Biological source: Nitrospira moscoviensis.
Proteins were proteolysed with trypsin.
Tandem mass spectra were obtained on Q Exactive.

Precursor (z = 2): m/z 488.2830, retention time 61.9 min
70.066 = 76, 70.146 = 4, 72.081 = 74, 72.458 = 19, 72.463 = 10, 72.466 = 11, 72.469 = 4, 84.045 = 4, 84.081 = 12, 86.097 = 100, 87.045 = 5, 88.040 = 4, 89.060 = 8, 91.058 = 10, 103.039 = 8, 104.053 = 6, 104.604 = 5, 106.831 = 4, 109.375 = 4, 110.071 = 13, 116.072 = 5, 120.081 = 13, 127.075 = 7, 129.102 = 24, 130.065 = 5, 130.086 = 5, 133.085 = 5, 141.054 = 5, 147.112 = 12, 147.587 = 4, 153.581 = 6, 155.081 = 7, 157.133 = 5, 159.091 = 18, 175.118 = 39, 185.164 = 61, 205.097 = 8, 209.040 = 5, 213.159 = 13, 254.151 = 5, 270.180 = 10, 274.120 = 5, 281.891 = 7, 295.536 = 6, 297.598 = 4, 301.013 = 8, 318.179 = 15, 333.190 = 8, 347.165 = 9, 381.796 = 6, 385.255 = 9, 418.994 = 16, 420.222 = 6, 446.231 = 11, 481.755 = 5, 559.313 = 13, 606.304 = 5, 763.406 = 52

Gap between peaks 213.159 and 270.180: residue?
Gap: 57.021 | Match: glycine (G) | Residue mass: 57.021

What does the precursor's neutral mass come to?
It comes to 974.551 Da, via (m/z − 1.00728) × 2.

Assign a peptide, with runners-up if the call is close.
VLGFLVGDR
Assignment confidence: 99%
Runners-up: n/a

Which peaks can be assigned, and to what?
y1+ 175.118; y3+ 347.165; y4+ 446.231; y5+ 559.313; y7+ 763.406; b2+ 213.159; b3+ 270.180; a2+ 185.164; int GF 205.097; int LGF 318.179; immonium V 72.081; immonium L/I 86.097; immonium D 88.040; immonium F 120.081

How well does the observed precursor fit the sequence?
We calculate m/z 488.2847, so the error is -3.6 ppm.

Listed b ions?
b2 and b3.